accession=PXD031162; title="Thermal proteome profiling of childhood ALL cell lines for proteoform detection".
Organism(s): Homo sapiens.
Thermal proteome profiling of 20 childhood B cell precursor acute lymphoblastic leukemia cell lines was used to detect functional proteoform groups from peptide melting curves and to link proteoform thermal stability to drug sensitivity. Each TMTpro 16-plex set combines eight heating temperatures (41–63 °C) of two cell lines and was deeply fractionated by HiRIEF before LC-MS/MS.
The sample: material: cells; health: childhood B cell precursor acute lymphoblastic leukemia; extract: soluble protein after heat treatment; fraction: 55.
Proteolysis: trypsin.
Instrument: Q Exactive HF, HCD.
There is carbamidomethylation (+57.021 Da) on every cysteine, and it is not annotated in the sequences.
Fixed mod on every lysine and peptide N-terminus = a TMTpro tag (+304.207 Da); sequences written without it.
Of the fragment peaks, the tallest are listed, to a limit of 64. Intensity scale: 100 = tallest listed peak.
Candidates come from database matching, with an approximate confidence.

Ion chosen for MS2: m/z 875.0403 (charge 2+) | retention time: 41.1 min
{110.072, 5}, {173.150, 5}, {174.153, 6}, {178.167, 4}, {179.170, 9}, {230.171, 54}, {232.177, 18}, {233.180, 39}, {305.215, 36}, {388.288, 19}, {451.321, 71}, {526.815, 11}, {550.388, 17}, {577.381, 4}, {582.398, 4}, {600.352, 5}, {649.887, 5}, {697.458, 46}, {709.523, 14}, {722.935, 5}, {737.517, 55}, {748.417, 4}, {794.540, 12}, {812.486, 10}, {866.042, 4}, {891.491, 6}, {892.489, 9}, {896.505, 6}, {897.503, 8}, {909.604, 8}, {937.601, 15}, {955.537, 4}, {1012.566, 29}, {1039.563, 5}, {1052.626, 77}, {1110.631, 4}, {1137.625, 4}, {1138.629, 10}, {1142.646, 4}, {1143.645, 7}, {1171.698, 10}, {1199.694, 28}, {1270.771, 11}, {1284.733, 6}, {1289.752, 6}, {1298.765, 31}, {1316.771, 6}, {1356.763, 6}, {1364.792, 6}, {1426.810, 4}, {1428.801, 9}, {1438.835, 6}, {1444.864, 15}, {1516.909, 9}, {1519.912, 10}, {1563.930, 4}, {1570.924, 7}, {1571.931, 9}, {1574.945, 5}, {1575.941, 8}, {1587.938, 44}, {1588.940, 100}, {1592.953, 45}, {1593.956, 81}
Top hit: KGE(me)DFVK
P(correct): 90%
Mods: methylation on E3
Molecular formula: C62[13C]21H136N12[15N]6O21
Error: +0.4 ppm
Protein match: Malate dehydrogenase, mitochondrial (MDH2, P40926)
Position in protein: 329-335
Species: Homo sapiens
Fragment assignments:
- b4, 1052.626
- y1, 451.321
- b1, 737.517
- y3, 697.458
- intact tag, 305.215
- b6, 1298.765
- y6, 1012.566
- b5, 1199.694
- y2, 550.388
- b3, 937.601
- a1, 709.523
- b2, 794.540
- a6, 1270.771
- b4^2, 526.815
- a5, 1171.698
- y4, 812.486
- a3, 909.604
- b5^2, 600.352
- b6^2, 649.887
- y5, 955.537
- parent-H2O^2, 866.042